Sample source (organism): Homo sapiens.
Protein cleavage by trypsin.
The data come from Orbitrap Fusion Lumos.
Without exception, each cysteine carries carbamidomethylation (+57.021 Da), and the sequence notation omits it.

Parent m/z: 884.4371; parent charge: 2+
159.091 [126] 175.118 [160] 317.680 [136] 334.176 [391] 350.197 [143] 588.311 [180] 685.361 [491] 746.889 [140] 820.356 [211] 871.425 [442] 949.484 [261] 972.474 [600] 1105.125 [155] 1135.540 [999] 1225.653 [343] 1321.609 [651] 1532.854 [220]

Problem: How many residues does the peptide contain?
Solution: 15 amino acid residues.

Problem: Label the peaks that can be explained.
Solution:
175.118  y(1) +R
588.311  y(5)
685.361  y(6) +P
871.425  y(8) +GE
972.474  y(9) +T
1135.540  y(10) +Y
1321.609  y(11) +W
334.176  b(3) +GLY
159.091  imm W

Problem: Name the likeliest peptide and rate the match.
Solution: {"GLYLWYTGEPNDALR": "99%"}

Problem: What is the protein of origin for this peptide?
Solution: Tetratricopeptide repeat protein 21B (TTC21B, Q7Z4L5), residues 1030 to 1044.